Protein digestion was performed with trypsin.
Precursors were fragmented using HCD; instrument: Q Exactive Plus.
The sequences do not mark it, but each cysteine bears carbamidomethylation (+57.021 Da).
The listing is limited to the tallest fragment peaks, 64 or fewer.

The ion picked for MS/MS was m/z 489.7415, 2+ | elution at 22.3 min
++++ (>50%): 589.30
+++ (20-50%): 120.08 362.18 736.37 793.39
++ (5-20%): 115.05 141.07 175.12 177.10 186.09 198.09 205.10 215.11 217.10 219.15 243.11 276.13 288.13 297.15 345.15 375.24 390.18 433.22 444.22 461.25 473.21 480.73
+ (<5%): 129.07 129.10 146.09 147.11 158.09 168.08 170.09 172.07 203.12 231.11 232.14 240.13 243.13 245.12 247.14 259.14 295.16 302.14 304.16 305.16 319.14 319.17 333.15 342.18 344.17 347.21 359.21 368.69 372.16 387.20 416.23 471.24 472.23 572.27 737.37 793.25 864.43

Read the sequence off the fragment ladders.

The uncharged mass of the precursor at m/z 489.7415 (2+) is 977.468 Da.

y-ion ladder, read starting at the C-terminus, from H2O plus a proton (19.018):
y1 175.12: +156.10 = R
y2 232.14: +57.02 = G
y3 319.17: +87.03 = S
y4 433.22: +114.05 = N
y6 589.30: +156.08 = maybe G + V; order not shown
y7 736.37: +147.07 = F
y8 793.39: +57.02 = G
y9 864.43: +71.04 = A
The whole peptide (MH+) lies 114.05 above the last y ion, matching possibly N, or G + G

b ladder from the N-terminus, baseline proton = 1.007:
b 115.05: +114.04 = possibly N, or G + G
b 186.09: +71.04 = A
b 243.11: +57.02 = G
b 390.18: +147.07 = F

Combined: [gap 114.04]AGF[gap 156.08]NSGR. These steps give only the mass of each gap.

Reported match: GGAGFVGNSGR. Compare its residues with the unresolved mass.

114.04 = GG (calculated 114.043)
156.08 = VG (calculated 156.090)
The whole peptide comes to 977.468 Da, against 977.468 measured.

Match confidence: near certain
Fragment annotation: 175.12: y1; 232.14: y2; 319.17: y3; 433.22: y4; 589.30: y6; 295.16: y6^2; 736.37: y7; 368.69: y7^2; 793.39: y8; 864.43: y9; 115.05: b2; 186.09: b3; 243.11: b4; 390.18: b5; 215.11: y2-17; 302.14: y3-17; 472.23: y5-18; 473.21: y5-17; 572.27: y6-17; 168.08: b3-18; 372.16: b5-18; 471.24: b6-18; 158.09: a3; 362.18: a5; 480.73: precursor-18^2; 129.07: int GA; 172.07: int GN; 177.10: int GF-28; 205.10: int GF; 219.15: int FV-28; 247.14: int FV; 276.13: int AGF; 304.16: int GFV; 333.15: int GAGF; 120.08: Imm-F